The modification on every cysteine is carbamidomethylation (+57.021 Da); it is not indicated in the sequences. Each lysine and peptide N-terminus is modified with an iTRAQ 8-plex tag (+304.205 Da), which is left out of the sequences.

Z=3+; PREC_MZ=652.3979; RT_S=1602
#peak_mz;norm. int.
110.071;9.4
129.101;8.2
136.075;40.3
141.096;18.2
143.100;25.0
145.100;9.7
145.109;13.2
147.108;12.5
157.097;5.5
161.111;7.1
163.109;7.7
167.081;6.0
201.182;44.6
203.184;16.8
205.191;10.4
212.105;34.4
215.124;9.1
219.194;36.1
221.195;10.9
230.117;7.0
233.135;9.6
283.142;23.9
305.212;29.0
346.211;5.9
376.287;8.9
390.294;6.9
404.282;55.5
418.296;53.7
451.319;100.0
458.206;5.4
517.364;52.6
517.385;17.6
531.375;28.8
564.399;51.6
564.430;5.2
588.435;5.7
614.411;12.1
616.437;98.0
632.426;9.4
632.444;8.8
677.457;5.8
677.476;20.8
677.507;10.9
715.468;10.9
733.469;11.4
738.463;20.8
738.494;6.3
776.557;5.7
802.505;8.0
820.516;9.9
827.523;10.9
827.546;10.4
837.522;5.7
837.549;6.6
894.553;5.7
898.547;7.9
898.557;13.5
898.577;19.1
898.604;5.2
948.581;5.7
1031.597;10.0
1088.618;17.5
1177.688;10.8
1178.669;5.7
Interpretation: VIVPNAYGVSSLK
Estimated probability: 0.99
Modifications: only the fixed ones
Calculated monoisotopic mass: 1954.1713 Da
Precursor error: +0.3 ppm
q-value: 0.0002
Assigned peaks: 129.101 -> int GV-28 | 136.075 -> immonium Y | 157.097 -> int GV | 305.212 -> whole tag | 376.287 -> a1 | 404.282 -> b1 | 451.319 -> y1 | 517.364 -> b2 | 564.399 -> y2 | 588.435 -> a3 | 616.437 -> b3 | 738.463 -> y4 | 820.516 -> y5-17 | 827.523 -> b5 | 837.522 -> y5 | 894.553 -> y6 | 898.557 -> b6

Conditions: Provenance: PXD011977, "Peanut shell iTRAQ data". Biological source: Arachis hypogaea. Sample details: run type: fraction series; material: shell; extract: high-pH reversed-phase peptide fraction; itraq channels: mixed treatment conditions. Peptides were produced with trypsin as the protease. Instrument of acquisition: TripleTOF 5600.